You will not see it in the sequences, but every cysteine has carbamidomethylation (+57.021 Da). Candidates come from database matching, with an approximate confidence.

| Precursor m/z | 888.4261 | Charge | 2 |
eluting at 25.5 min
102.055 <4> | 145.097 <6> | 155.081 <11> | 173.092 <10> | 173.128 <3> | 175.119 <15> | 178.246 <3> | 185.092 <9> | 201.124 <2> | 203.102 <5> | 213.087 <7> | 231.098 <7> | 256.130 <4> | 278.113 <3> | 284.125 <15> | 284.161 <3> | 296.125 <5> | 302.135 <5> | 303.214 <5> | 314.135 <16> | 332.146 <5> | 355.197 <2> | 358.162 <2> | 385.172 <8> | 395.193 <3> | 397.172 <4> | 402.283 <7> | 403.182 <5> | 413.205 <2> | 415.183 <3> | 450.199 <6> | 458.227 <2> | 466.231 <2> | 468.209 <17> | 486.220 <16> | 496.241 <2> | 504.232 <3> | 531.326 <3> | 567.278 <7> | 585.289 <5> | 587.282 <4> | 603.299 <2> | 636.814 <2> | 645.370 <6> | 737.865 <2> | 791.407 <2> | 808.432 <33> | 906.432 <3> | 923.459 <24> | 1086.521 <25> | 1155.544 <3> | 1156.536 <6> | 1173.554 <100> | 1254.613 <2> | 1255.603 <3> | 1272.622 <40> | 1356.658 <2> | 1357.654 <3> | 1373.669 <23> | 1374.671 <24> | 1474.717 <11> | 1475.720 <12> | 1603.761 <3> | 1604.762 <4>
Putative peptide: ATETTVSYDYNEVKR (prob. 0.99)
Elemental formula: C76H118N20O29 | Calculated mass: 1774.8374 Da | Share of listed intensity explained: 88% | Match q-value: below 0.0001 | Neutral mass: 1774.838 Da
Marked peaks:
102.055 <4> <immonium E> | 145.097 <6> <a2+> | 155.081 <11> <b2-H2O+> | 173.092 <10> <b2+> | 173.128 <3> <TV-CO internal> | 175.119 <15> <y1+> | 178.246 <3> <n/a> | 185.092 <9> <TT-H2O internal> | 201.124 <2> <TV internal> | 203.102 <5> <TT internal> | 213.087 <7> <TE-H2O internal> | 231.098 <7> <TE internal> | 256.130 <4> <n/a> | 278.113 <3> <YN internal> | 284.125 <15> <b3-H2O+> | 284.161 <3> <n/a> | 296.125 <5> <n/a> | 302.135 <5> <b3+> | 303.214 <5> <y2+> | 314.135 <16> <TET-H2O internal> | 332.146 <5> <TET internal> | 355.197 <2> <n/a> | 358.162 <2> <n/a> | 385.172 <8> <b4-H2O+> | 395.193 <3> <n/a> | 397.172 <4> <n/a> | 402.283 <7> <y3+> | 403.182 <5> <b4+> | 413.205 <2> <n/a> | 415.183 <3> <n/a> | 450.199 <6> <n/a> | 458.227 <2> <n/a> | 466.231 <2> <n/a> | 468.209 <17> <n/a> | 486.220 <16> <b5-H2O+> | 496.241 <2> <n/a> | 504.232 <3> <b5+> | 531.326 <3> <y4+> | 567.278 <7> <n/a> | 585.289 <5> <b6-H2O+> | 587.282 <4> <y9++> | 603.299 <2> <b6+> | 636.814 <2> <y10++> | 645.370 <6> <y5+> | 737.865 <2> <y12++> | 791.407 <2> <y6-NH3+> | 808.432 <33> <y6+> | 906.432 <3> <y7-NH3+> | 923.459 <24> <y7+> | 1086.521 <25> <y8+> | 1155.544 <3> <y9-H2O+> | 1156.536 <6> <y9-NH3+> | 1173.554 <100> <y9+> | 1254.613 <2> <y10-H2O+> | 1255.603 <3> <y10-NH3+> | 1272.622 <40> <y10+> | 1356.658 <2> <n/a> | 1357.654 <3> <n/a> | 1373.669 <23> <y11+> | 1374.671 <24> <y11+ M+1> | 1474.717 <11> <y12+> | 1475.720 <12> <y12+ M+1> | 1603.761 <3> <y13+> | 1604.762 <4> <y13+ M+1>

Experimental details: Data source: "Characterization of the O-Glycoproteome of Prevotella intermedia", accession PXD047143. The origin of the sample is Prevotella intermedia ATCC 25611 = DSM 20706. The sample: strain: ATCC 25611. Digested with trypsin. The instrument in this experiment was Orbitrap Fusion Lumos.